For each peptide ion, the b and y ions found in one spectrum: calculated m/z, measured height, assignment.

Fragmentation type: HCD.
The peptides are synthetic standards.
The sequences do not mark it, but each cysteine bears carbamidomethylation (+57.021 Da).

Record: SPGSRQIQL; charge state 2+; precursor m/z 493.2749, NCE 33
132.102	20	y1
185.092	25	b2
242.114	6	b3
260.160	13	y2
307.156	18	b6++
363.698	15	b7++
427.728	19	b8++
449.759	50	y8++
485.247	12	b5
613.305	42	b6
657.404	6	y5
726.389	65	b7
744.436	18	y6
801.458	100	y7
854.448	21	b8
898.510	10	y8

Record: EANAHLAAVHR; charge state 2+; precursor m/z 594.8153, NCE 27
175.119	42	y1
312.178	28	y2
315.130	21	b3
402.235	56	y7++
411.246	21	y3
437.754	16	y8++
482.283	34	y4
494.775	30	y9++
523.226	41	b5
530.294	30	y10++
553.320	100	y5
636.310	42	b6
666.405	97	y6
707.347	18	b7
778.384	10	b8
803.464	62	y7
874.501	12	y8
877.453	11	b9
1014.512	16	b10

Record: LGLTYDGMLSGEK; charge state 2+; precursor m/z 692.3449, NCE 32
147.113	6	y1
171.113	24	b2
276.155	3	y2
284.197	17	b3
333.177	17	y3
385.245	14	b4
420.209	35	y4
500.226	3	y9++
533.293	20	y5
548.308	2	b5
550.750	3	y10++
607.292	1	y11++
664.333	6	y6
721.355	58	y7
836.382	83	y8
851.397	1	b8
999.445	100	y9
1100.493	99	y10
1213.577	10	y11
1270.598	29	y12

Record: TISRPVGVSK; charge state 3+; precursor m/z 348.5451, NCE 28
147.113	18	y1
215.139	5	b2
229.640	1	b4++
234.145	27	y2
293.682	1	y6++
333.213	1	y3
356.211	1	b7++
371.732	2	y7++
390.235	5	y4
415.248	100	y8++
458.272	1	b4
471.790	21	y9++
489.303	1	y5
586.356	8	y6
711.415	1	b7
742.457	1	y7
810.483	1	b8
829.489	1	y8

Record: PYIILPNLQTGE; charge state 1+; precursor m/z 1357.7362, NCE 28
148.060	1	y1
205.082	1	y2
261.123	18	b2
306.130	2	y3
374.207	46	b3
434.188	7	y4
487.292	56	b4
547.272	4	y5
600.376	31	b5
661.315	1	y6
697.428	4	b6
758.368	100	y7
811.471	6	b7
871.452	22	y8
924.555	9	b8
984.536	2	y9
1052.614	5	b9
1097.620	1	y10
1153.662	3	b10
1210.683	1	b11
1260.683	1	y11

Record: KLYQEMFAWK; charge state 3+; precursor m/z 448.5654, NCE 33
147.113	100	y1
242.186	16	b2
276.152	10	y4++
333.192	90	y2
404.229	66	y3
405.250	27	b3
533.308	22	b4
551.298	98	y4
662.351	39	b5
682.338	22	y5
793.391	13	b6

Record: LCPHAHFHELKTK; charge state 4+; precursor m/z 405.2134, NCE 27
147.113	9	y1
245.173	2	y4++
248.160	10	y2
254.620	2	b4++
274.122	18	b2
347.194	2	y8+++
370.873	3	y9+++
376.255	5	y3
378.224	10	y6++
416.560	47	y10+++
448.911	100	y11+++
451.758	9	y7++
489.340	9	y4
491.247	5	b12+++
502.254	47	y12+++
520.288	8	y8++
555.806	27	y9++
565.253	3	b9++
618.382	15	y5
624.336	37	y10++
672.862	4	y11++
755.441	7	y6
902.509	5	y7
1039.568	3	y8

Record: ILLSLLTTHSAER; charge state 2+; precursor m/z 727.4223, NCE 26
175.119	12	y1
227.175	71	b2
304.162	4	y2
340.259	18	b3
375.199	6	y3
401.196	1	y7++
427.292	32	b4
457.738	6	y8++
462.231	17	y4
514.280	10	y9++
540.376	26	b5
557.796	40	y10++
599.290	25	y5
614.338	100	y11++
653.460	9	b6
670.880	32	y12++
700.337	33	y6
754.507	2	b7
801.385	73	y7
855.555	1	b8
914.469	61	y8
992.614	3	b9
1027.553	22	y9
1079.646	2	b10
1114.585	40	y10
1150.683	1	b11
1227.669	26	y11
1279.726	4	b12
1340.753	2	y12